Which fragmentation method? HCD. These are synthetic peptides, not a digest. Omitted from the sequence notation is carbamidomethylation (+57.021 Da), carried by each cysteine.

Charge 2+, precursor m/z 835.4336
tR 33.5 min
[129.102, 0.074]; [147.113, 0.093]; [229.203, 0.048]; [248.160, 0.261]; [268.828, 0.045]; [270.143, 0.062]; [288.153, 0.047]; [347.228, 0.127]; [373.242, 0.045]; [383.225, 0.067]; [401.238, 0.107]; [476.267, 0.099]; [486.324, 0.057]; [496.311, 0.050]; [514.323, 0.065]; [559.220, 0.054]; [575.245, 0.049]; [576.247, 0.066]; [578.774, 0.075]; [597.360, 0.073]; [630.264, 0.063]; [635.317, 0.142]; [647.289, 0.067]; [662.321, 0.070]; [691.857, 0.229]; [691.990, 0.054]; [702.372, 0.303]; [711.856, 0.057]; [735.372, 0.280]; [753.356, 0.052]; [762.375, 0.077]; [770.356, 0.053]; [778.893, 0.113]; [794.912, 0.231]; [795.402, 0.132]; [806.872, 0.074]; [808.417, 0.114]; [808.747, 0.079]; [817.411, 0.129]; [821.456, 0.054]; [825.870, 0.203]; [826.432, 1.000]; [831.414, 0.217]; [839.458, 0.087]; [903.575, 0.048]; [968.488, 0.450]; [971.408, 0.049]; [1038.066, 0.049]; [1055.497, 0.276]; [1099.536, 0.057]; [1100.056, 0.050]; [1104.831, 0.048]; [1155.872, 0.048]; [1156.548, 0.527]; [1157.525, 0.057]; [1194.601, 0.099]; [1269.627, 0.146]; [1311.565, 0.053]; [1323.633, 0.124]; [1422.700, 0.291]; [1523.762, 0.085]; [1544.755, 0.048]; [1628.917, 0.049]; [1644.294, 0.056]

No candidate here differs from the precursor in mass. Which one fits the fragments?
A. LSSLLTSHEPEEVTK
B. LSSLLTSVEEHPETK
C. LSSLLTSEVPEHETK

A
Matching the b and y ions to the spectrum gives 26 for A, 18 for B and 18 for C.

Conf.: 99%
What each peak is: y1 147.113, y2 248.160, y3 347.228, y4 476.267, y6 702.372, y7 831.414, y9 1055.497, y10 1156.548, y10++ 578.774, y11 1269.627, y11++ 635.317, y12++ 691.857, y13++ 735.372, y14++ 778.893, b3 288.153, b4 401.238, b5 514.323, b8 839.458, b9 968.488, b11 1194.601, b12 1323.633, b12++ 662.321, b13 1422.700, b13++ 711.856, b14 1523.762, b14++ 762.375, y1-H2O 129.102, b3-H2O 270.143, b4-H2O 383.225, b5-H2O 496.311, b6-H2O 597.360, b8-H2O 821.456, a4 373.242, a5 486.324, parent-H2O++ 826.432